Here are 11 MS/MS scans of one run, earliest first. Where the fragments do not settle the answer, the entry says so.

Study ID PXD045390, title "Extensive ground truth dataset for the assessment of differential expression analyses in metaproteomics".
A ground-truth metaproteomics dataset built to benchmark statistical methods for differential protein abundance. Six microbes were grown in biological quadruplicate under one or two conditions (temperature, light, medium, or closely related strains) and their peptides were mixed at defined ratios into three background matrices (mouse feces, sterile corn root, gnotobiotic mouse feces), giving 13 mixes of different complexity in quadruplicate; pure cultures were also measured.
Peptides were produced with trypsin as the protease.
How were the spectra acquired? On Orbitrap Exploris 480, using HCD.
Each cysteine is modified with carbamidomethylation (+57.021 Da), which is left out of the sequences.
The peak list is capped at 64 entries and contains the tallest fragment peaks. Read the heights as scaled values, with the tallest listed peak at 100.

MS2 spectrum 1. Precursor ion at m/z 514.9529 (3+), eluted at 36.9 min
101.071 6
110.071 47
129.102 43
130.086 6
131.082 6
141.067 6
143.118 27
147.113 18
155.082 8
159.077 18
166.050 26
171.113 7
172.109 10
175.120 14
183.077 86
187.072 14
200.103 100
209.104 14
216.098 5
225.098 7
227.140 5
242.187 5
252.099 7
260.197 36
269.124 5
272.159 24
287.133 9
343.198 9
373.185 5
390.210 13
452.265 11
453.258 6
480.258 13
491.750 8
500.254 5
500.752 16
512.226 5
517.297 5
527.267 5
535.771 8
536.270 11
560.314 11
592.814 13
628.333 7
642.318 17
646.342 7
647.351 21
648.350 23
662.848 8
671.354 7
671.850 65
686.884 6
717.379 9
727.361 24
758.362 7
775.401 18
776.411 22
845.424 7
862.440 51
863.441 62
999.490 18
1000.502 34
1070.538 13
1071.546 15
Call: not identified
Neutral mass: 1541.837 Da
Part of the spectrum fits: AQSAIAHSQSGINTR/3 at m/z 514.26, with 175.120 = y1, 200.103 = b2, 287.133 = b3, 390.210 = y3, 560.314 = y5, 647.351 = y6, 775.401 = y7, 862.440 = y8, 999.490 = y9, 1070.538 = y10

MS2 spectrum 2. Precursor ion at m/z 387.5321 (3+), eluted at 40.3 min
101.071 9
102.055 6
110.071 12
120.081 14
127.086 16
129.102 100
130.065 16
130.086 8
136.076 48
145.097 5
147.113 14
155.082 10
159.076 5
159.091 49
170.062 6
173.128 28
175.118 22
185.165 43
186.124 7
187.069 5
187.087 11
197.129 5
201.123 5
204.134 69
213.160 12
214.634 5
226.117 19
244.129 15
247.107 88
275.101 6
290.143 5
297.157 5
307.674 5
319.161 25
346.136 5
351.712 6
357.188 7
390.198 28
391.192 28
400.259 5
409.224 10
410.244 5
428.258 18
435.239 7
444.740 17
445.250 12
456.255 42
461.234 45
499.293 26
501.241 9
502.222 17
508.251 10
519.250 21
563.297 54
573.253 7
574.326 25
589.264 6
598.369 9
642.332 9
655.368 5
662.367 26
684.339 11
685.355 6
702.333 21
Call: AREVWQTDR
Certainty: 0.95
Neutral mass: 1159.574 Da
Assignments: 101.071 = imm(Q), 102.055 = imm(E), 159.091 = imm(W), 175.118 = y1, 290.143 = y2, 357.188 = b3, 391.192 = y3, 428.258 = a4, 456.255 = b4, 501.241 = y4-H2O, 502.222 = y4-NH3, 519.250 = y4, 642.332 = b5

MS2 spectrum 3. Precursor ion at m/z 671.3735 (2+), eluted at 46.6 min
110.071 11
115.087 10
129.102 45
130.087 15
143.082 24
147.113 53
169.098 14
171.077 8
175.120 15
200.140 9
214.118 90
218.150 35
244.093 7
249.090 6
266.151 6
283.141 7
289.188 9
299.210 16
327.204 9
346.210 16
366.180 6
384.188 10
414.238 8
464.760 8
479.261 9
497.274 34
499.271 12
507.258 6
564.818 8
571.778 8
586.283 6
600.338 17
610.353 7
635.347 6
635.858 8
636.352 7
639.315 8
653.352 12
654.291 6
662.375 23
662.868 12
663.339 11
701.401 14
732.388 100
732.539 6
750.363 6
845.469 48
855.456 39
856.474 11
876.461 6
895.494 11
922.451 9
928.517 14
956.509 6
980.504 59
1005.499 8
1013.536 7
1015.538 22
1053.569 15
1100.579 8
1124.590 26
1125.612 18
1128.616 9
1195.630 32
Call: SLPAGALTERQAK
Certainty: 0.35
Neutral mass: 1340.732 Da
Assignments: 129.102 = y1-H2O, 130.087 = y1-NH3, 147.113 = y1, 200.140 = y2-H2O, 218.150 = y2, 346.210 = y3, 414.238 = y7-H2O^2, 479.261 = b6-H2O, 497.274 = b6, 610.353 = b7, 662.375 = p-H2O^2, 662.868 = p-NH3^2, 732.388 = y6, 845.469 = y7, 956.509 = y9-NH3, 1124.590 = b11, 1195.630 = b12

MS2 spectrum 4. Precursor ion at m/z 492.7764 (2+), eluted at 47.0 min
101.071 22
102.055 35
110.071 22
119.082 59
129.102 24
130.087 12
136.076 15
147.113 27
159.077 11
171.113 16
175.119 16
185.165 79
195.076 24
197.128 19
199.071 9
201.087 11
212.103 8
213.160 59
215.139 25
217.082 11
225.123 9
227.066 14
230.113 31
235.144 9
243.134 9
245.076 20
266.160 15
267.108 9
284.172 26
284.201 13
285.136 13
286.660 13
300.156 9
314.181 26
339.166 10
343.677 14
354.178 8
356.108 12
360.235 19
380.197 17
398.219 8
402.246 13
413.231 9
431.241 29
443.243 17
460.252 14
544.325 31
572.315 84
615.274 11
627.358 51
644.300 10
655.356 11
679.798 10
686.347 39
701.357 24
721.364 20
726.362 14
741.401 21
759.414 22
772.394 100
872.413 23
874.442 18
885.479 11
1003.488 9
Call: not identified
Neutral mass: 983.538 Da
Part of the spectrum fits: TQEDEDSQLFHK/3 at m/z 492.89, with 147.113 = y1, 230.113 = b2, 284.172 = y2, 431.241 = y3, 544.325 = y4, 759.414 = y6, 874.442 = y7, 1003.488 = y8

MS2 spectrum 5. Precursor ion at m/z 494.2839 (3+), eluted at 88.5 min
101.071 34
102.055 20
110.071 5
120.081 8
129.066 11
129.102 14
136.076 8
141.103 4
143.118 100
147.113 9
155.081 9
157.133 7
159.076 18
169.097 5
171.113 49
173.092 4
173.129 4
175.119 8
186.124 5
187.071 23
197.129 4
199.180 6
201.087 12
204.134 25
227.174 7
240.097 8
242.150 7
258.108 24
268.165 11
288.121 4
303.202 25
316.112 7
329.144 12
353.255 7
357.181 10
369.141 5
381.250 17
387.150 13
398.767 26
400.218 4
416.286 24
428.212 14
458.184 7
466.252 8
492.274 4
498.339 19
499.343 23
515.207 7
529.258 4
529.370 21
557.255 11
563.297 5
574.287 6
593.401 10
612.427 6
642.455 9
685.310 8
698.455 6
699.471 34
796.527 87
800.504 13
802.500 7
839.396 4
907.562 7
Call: no peptide assigned
Neutral mass: 1479.830 Da

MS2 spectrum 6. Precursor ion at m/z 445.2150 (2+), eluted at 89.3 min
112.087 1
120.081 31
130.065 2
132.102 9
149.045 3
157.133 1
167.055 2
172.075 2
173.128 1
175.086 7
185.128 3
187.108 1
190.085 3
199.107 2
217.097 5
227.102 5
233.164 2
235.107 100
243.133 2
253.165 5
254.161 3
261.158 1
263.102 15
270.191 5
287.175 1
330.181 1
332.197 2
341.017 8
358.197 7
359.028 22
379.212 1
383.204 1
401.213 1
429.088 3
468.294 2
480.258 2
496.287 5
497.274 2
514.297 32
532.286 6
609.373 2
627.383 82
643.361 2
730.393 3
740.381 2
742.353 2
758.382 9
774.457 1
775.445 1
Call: no peptide assigned
Neutral mass: 888.415 Da
Part of the spectrum fits: DFIRPEI/2 at m/z 445.24, with 132.102 = y1, 263.102 = b2, 358.197 = y3, 514.297 = y4, 532.286 = b4, 627.383 = y5, 758.382 = b6

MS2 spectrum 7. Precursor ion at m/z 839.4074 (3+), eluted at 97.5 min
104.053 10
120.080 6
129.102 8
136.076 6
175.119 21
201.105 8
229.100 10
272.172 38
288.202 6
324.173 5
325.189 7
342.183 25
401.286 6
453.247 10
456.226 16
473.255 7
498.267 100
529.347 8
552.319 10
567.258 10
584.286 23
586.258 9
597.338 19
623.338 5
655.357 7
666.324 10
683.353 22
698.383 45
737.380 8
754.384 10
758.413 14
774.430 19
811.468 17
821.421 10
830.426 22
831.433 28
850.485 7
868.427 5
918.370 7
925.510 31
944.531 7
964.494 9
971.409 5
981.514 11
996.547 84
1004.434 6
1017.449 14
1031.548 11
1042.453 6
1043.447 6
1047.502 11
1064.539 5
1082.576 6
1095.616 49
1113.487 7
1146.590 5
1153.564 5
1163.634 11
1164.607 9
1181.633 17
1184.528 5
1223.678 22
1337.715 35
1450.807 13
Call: SCHIEYQVPDNAASSVGDLIAGGR
Certainty: 0.60
Neutral mass: 2515.200 Da
Assignments: 136.076 = imm(Y), 175.119 = y1, 758.413 = y8, 918.370 = b7, 944.531 = y10, 1017.449 = b8, 1031.548 = y11
Another precursor seems to contribute: MPLNQVANITVPEPR/2 at m/z 839.95, with 229.100 = b2, 272.172 = y2, 342.183 = b3, 456.226 = b4, 498.267 = y4, 584.286 = b5, 597.338 = y5, 683.353 = b6, 698.383 = y6, 811.468 = y7, 925.510 = y8, 981.514 = b9, 996.547 = y9, 1095.616 = y10, 1181.633 = b11, 1223.678 = y11, 1337.715 = y12, 1450.807 = y13

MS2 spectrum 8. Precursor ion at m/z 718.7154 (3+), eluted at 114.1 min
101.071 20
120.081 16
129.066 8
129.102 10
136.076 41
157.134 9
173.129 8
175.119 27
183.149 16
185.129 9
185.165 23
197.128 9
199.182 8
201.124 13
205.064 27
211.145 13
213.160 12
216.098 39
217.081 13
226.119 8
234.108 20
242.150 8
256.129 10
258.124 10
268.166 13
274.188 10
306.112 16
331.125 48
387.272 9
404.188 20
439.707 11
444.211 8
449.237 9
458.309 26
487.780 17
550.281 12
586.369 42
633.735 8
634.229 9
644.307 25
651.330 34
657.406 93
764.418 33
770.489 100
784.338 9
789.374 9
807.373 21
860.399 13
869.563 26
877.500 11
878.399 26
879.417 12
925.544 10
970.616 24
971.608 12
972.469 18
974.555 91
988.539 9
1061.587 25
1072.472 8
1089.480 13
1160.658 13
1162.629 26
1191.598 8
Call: not identified
Neutral mass: 2153.124 Da
Part of the spectrum fits: M(ox)GTPQLYALTSPLLTTSSGAK/3 at m/z 718.38, with 205.064 = b2, 306.112 = b3, 449.237 = y5, 550.281 = y6, 644.307 = b6, 651.330 = y7, 764.418 = y8, 807.373 = b7, 877.500 = y9, 974.555 = y10, 1061.587 = y11, 1162.629 = y12

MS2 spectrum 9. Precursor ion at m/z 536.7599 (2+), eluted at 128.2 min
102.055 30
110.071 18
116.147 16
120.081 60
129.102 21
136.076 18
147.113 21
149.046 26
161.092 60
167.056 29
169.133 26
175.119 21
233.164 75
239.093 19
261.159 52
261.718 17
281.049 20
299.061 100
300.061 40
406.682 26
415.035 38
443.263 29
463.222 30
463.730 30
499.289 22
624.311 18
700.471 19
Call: no peptide assigned
Neutral mass: 1071.505 Da

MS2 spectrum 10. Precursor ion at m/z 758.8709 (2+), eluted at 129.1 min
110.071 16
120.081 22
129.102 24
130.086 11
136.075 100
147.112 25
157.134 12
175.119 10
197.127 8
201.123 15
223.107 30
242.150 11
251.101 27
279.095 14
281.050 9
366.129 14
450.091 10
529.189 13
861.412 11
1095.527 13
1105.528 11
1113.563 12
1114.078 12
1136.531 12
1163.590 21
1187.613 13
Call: none found
Neutral mass: 1515.727 Da

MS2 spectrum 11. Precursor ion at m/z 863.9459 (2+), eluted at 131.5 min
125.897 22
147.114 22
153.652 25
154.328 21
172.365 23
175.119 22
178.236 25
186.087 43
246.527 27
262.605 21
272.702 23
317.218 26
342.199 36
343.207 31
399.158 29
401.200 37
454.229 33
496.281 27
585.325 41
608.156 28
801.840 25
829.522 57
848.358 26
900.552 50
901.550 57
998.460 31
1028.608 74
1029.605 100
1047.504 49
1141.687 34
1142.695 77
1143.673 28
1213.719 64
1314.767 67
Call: unidentified
Neutral mass: 1725.877 Da
Part of the spectrum fits: IDLATAIQASLAQIGIK/2 at m/z 863.51, with 147.114 = y1, 317.218 = y3, 585.325 = b6, 900.552 = y9, 1028.608 = y10, 1141.687 = y11